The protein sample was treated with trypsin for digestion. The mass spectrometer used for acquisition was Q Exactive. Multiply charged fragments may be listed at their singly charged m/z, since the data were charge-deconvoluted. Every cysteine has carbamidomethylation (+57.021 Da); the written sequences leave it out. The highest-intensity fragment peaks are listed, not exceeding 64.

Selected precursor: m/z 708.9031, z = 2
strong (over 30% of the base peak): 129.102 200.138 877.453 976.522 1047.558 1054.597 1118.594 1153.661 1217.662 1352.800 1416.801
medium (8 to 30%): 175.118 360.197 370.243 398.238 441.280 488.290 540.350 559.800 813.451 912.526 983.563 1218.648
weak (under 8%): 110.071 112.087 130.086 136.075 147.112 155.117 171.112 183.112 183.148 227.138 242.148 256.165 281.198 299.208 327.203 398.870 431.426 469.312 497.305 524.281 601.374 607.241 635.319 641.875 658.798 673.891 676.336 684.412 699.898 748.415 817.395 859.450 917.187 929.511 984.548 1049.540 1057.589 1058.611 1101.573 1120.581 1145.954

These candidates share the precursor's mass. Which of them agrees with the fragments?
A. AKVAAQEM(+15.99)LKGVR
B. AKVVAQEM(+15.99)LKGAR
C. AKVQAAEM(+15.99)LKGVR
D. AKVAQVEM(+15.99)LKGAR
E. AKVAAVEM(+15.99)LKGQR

Option E.

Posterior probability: 0.99
Ions assigned:
y1	175.118
y3	360.197
y4	488.290
y5	601.374
y6	748.415
y7	877.453
y8	976.522
y9	1047.558
y9^2	524.281
y10	1118.594
y10^2	559.800
y11	1217.662
b2	200.138
b3	299.208
b4	370.243
b5	441.280
b6	540.350
b9	929.511
b10	1057.589
y6-CH4SO	684.412
y7-CH4SO	813.451
y7-H2O	859.450
y8-CH4SO	912.526
y9-CH4SO	983.563
y10-CH4SO	1054.597
y10-NH3	1101.573
y11-CH4SO	1153.661
b2-NH3	183.112
b3-H2O	281.198
precursor-H2O^2	699.898
precursor	1416.801
internal VA	171.112
internal VAA	242.148
imm. R-NH3	112.087